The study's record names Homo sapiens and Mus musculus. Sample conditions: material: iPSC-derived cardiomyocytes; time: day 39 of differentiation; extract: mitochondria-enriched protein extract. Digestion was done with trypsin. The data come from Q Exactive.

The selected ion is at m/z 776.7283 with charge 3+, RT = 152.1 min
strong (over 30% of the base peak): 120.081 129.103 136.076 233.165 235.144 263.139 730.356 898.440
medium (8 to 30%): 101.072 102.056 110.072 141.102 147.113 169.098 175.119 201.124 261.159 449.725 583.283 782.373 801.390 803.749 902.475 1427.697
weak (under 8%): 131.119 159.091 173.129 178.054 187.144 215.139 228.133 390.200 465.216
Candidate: VYLFELHITDAQPAFTGSYR
Reliability: very likely, 90%
Elemental formula: C109H158N26O31; Precursor mass error: +1.9 ppm; Protein: Myosin-binding protein C, cardiac-type (MYBPC3, Q14896); Protein's organism: Homo sapiens; Measured neutral mass: 2327.163 Da; Residues whose order the peaks leave open: V1-Y2, L3-L6, I8-Q12, T16-Y19
Identified fragments: imm Q = 101.072, imm E = 102.056, imm H = 110.072, imm F = 120.081, imm Y = 136.076, PA-28 internal = 141.102, PA internal = 169.098, y(1) = 175.119, IT-28 internal = 187.144, IT internal = 215.139, LF-28 internal = 233.165, a(2) = 235.144, LF internal = 261.159, b(2) = 263.139, LFE internal = 390.200, y(8)^2 = 449.725, y(5) = 583.283, y(6) = 730.356, y(14)^2 = 782.373, y(7) = 801.390, y(8) = 898.440, b(7) = 902.475